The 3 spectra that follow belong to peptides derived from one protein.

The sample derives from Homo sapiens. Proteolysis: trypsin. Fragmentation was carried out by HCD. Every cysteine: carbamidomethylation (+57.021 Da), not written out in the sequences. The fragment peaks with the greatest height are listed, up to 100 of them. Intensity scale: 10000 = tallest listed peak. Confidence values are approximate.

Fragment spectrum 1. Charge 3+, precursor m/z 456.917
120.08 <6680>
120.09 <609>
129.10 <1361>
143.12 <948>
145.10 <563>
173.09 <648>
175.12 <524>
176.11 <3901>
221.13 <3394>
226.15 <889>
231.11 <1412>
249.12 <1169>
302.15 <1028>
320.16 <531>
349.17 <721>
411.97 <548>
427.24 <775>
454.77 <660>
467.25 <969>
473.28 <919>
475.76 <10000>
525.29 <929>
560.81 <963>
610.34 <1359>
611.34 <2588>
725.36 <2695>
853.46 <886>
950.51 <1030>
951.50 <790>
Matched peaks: 175.12 y(1) | 473.28 y(4) | 610.34 y(5) | 725.36 y(6) | 853.46 y(7) | 427.24 y(7) 2+ | 950.51 y(8) | 475.76 y(8) 2+ | 525.29 y(9) 2+ | 560.81 y(10) 2+ | 611.34 y(11) 2+ | 249.12 b(2) | 320.16 b(3) | 467.25 y(8)-NH3 2+ | 231.11 b(2)-H2O | 302.15 b(3)-H2O | 221.13 a(2) | 145.10 TA-CO internal | 173.09 TA internal | 226.15 PK internal | 120.08 imm F
Top candidate: FTAVPKN[+0.9840]HQAVR
Estimated confidence: secure

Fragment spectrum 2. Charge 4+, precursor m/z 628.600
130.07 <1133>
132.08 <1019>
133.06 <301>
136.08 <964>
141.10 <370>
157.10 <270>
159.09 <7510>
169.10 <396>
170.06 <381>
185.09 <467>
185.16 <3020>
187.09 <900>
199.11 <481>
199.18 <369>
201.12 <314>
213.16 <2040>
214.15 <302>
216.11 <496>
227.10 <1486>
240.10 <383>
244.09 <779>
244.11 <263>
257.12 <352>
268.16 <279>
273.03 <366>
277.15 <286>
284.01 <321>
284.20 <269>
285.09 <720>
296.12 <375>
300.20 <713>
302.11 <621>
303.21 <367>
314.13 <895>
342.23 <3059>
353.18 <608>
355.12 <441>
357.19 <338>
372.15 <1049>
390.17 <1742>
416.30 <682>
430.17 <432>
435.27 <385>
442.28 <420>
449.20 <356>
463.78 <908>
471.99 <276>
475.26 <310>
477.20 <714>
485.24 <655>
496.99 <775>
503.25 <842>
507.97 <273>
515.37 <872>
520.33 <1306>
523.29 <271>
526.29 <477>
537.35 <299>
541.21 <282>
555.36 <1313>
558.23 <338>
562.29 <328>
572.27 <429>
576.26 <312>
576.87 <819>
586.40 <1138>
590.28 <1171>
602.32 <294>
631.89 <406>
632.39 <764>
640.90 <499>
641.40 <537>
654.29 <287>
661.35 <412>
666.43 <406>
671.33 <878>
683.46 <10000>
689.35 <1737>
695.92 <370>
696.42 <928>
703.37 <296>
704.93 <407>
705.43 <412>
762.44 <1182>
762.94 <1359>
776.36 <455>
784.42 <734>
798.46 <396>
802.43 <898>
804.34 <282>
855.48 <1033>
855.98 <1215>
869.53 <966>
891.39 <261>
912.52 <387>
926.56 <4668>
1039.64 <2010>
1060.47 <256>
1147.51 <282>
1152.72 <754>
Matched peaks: 303.21 y(2) | 416.30 y(3) | 515.37 y(4) | 586.40 y(5) | 683.46 y(6) | 342.23 y(6) 2+ | 869.53 y(7) | 435.27 y(7) 2+ | 926.56 y(8) | 463.78 y(8) 2+ | 1039.64 y(9) | 520.33 y(9) 2+ | 1152.72 y(10) | 576.87 y(10) 2+ | 640.90 y(11) 2+ | 704.93 y(12) 2+ | 762.44 y(13) 2+ | 855.48 y(14) 2+ | 213.16 b(2) | 300.20 b(3) | 526.29 b(5) | 689.35 b(6) | 802.43 b(7) | 666.43 y(6)-NH3 | 632.39 y(11)-NH3 2+ | 696.42 y(12)-NH3 2+ | 784.42 b(7)-H2O | 185.16 a(2) | 141.10 PA-CO internal | 157.10 SP-CO internal | 169.10 PA internal | 185.09 SP internal | 199.11 PE-CO internal | 201.12 LS internal | 227.10 PE internal | 257.12 QQ internal | 268.16 PAV internal | 277.15 YL internal | 284.20 LLG internal | 296.12 SPE-H2O internal | 302.11 WD internal | 314.13 SPE internal | 357.19 LGW internal | 372.15 DQQ internal | 390.17 PEY internal | 430.17 WDQ internal | 477.20 SPEY internal | 485.24 DQQL internal | 503.25 PEYL internal | 537.35 PAVLR internal | 558.23 WDQQ internal | 136.08 imm Y | 159.09 imm W | 641.40 y(11) 2+ 13C | 705.43 y(12) 2+ 13C | 762.94 y(13) 2+ 13C | 855.98 y(14) 2+ 13C
Top candidate: VLSPEYLWDQQLLGWPAVLRK
Estimated confidence: secure

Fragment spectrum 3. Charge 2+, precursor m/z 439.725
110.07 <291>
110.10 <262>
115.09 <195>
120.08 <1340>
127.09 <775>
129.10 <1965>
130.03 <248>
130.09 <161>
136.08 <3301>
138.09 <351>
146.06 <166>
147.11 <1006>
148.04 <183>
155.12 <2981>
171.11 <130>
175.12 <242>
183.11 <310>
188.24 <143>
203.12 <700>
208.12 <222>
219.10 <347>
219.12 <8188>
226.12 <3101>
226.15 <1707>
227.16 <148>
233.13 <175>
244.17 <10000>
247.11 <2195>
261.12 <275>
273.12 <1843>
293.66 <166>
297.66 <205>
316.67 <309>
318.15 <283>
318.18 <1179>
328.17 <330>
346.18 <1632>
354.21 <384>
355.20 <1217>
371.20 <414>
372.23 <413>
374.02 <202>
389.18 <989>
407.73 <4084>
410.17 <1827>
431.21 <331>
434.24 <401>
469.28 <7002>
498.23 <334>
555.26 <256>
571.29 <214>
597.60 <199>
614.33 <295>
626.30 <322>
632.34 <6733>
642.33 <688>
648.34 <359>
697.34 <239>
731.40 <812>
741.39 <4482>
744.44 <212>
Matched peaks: 147.11 y(1) | 244.17 y(2) | 372.23 y(3) | 469.28 y(4) | 632.34 y(5) | 316.67 y(5) 2+ | 731.40 y(6) | 247.11 b(2) | 410.17 b(3) | 129.10 y(1)-H2O | 130.09 y(1)-NH3 | 226.15 y(2)-H2O | 354.21 y(3)-H2O | 355.20 y(3)-NH3 | 183.11 b(2)-CH4SO | 346.18 b(3)-CH4SO | 571.29 b(5)-CH4SO | 219.12 a(2) | 407.73 parent-CH4SO 2+ | 431.21 parent-NH3 2+ | 226.12 PQ internal | 233.13 YP-CO internal | 261.12 YP internal | 389.18 YPQ internal | 136.08 imm Y
Top candidate: M[+15.9949]VYPQPK
Estimated confidence: secure

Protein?
Histo-blood group ABO system transferase (ABO, P16442).

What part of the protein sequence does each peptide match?
MVYPQPK (69-75), VLSPEYLWDQQLLGWPAVLRK (318-338), FTAVPKNHQAVR (341-352).

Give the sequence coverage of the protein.
They account for 40 of the protein's 354 residues (11%).